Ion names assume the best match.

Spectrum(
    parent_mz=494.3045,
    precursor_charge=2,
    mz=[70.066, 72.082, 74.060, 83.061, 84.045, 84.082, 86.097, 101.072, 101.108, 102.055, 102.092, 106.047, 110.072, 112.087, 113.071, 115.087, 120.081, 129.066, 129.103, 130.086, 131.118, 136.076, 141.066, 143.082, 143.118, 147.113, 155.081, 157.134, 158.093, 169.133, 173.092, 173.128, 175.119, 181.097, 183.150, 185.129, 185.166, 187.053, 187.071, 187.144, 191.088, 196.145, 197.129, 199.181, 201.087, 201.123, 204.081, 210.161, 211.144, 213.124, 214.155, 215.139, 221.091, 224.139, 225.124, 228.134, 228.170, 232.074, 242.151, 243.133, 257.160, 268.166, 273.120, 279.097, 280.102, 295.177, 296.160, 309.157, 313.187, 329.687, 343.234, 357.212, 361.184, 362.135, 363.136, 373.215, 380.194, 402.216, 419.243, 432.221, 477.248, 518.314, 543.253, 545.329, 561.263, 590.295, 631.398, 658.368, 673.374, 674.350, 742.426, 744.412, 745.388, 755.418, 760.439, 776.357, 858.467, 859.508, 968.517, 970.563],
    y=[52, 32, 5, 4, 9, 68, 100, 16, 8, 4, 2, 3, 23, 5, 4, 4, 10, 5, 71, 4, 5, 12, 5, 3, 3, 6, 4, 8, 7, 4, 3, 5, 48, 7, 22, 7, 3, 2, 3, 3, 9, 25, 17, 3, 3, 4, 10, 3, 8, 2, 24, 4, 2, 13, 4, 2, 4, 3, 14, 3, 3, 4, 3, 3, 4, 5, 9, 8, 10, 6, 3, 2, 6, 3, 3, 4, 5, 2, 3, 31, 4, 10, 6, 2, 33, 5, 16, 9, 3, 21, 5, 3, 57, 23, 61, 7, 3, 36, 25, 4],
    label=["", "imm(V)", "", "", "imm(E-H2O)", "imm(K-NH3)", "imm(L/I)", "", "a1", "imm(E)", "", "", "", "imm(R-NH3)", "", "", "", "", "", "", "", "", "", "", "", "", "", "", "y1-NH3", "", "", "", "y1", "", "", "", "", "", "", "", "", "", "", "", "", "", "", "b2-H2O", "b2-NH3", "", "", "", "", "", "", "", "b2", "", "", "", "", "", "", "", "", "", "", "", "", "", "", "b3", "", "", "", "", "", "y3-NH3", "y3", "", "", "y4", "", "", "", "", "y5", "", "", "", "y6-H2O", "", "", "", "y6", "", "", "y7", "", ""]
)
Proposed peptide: KVEIVMIR
Estimated confidence: almost certain
Also possible: none
Modified residues: none
Molecular formula: C44H82N12O11S
Theoretical neutral mass: 986.5947 Da
Share of listed intensity explained: 36%
Bonds covered: 6 of 7
Protein: Ferric nitrobindin-like protein (SRIMR7_16630, A0ABY3Z210)
Location: 85-92
Measured neutral mass: 986.594 Da

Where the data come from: Taxon: Streptomyces rimosus subsp. rimosus. Sample details: material: cells. The protease used was trypsin. Analysis was carried out on Q Exactive HF. Fragment peaks have been charge-reduced to 1+ wherever their charge could be determined.